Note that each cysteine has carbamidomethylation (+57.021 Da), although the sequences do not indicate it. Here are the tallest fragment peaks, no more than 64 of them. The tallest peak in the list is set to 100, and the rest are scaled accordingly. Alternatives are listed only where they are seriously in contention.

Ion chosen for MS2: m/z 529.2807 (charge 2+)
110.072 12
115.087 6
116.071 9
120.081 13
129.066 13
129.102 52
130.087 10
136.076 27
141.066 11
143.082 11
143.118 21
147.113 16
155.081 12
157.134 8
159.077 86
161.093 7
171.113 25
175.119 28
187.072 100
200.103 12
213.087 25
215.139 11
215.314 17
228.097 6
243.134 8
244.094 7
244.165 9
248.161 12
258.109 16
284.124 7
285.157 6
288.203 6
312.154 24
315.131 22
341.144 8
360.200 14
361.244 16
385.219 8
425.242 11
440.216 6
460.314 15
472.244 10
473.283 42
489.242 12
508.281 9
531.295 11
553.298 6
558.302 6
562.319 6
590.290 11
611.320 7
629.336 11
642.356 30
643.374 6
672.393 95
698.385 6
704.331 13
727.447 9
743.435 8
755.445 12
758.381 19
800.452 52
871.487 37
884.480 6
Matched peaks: 147.113 = y(1) +K, 248.161 = y(2) +T, 361.244 = y(3) +L, 460.314 = y(4) +V, 672.393 = y(6) +PD, 743.435 = y(7) +A, 800.452 = y(8) +G, 871.487 = y(9) +A, 187.072 = b(2) +DA, 258.109 = b(3) +A, 315.131 = b(4) +G, 129.102 = y(1)-H2O, 130.087 = y(1)-NH3, 159.077 = a(2), 115.087 = internal-AA-CO, 129.066 = internal-AG, 143.082 = internal-AA, 200.103 = internal-AAG, 213.087 = internal-PD, 215.139 = internal-LT, 284.124 = internal-APD, 312.154 = internal-PDV, 341.144 = internal-GAPD, 425.242 = internal-PDVL
Top hit: DAAGAPDVLTK (99%)
Formula: C45H76N12O17
Precursor error: +1.6 ppm
Explained intensity: 57%
Protein: Plastid lipid-associated protein/fibrillin conserved domain-containing protein (LOC100832297, I1J335)
Neutral mass: 1056.547 Da
Residues the ladder does not order: D1-A2, P6-D7

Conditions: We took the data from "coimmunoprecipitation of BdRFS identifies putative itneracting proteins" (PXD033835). The specimen is from Brachypodium distachyon. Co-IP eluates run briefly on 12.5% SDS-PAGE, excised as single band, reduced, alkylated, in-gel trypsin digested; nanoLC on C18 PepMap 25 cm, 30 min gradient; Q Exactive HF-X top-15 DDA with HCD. The sample: material: leaf; health: healthy; extract: co-immunoprecipitation eluate, in-gel trypsin digest. Cleaved with trypsin. Note that fragments of known charge are reported as if singly charged.